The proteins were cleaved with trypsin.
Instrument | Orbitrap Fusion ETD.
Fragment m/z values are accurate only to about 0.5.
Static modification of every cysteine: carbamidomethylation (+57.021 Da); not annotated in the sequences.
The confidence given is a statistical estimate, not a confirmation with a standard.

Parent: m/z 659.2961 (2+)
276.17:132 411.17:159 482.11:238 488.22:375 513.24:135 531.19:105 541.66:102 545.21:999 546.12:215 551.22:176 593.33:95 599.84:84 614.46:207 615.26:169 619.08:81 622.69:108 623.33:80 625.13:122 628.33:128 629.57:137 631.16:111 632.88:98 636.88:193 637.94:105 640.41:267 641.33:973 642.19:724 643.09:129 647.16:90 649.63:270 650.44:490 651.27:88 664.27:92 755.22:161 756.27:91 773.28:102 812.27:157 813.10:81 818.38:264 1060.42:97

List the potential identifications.
EQNQCLGPDTR
Confidence: 99%
Alternative assignments: nothing close

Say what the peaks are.
276.17 -> y2, 482.11 -> b4-H2O, 488.22 -> y4, 545.21 -> y5, 546.12 -> y5 isotope, 640.41 -> y6-H2O, 641.33 -> y6-NH3, 650.44 -> precursor-H2O++, 755.22 -> b6-H2O, 773.28 -> b6, 812.27 -> b7-H2O, 813.10 -> b7-H2O isotope, 818.38 -> y7, 1060.42 -> y9

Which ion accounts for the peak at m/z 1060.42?
That's y9 at m/z 1060.42, in other words the last 9 residues (NQCLGPDTR), charge 1+.

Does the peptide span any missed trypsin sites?
No site was missed.